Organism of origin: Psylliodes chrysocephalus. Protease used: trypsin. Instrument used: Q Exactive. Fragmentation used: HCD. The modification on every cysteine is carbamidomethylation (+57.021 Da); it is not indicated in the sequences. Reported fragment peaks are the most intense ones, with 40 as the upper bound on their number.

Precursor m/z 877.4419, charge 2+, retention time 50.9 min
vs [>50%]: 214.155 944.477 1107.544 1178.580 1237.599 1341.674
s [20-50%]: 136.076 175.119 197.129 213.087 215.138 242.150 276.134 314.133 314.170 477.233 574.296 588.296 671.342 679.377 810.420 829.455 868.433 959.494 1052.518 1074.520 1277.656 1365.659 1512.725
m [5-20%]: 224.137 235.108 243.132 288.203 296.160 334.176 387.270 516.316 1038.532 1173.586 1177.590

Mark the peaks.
{"136.076": "immonium Y", "175.119": "y1", "214.155": "a2", "224.137": "b2-H2O", "242.150": "b2", "276.134": "internal FQ", "288.203": "y2", "387.270": "y3", "516.316": "y4", "574.296": "b5", "679.377": "y5", "810.420": "y6", "868.433": "precursor-H2O 2+", "1052.518": "y8", "1237.599": "y10", "1365.659": "y11", "1512.725": "y12"}

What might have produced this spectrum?
QIFQGQNQMYEVLR
Estimated probability: 99%
Also possible: none

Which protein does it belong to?
Reverse transcriptase domain-containing protein (PSYICH_LOCUS11509, A0A9P0D5U8), residues 276 to 289.

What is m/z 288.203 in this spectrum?
Assignment for m/z 288.203: y2, i.e. the last 2 residues (LR), charge 1+.

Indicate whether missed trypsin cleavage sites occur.
Count: 0.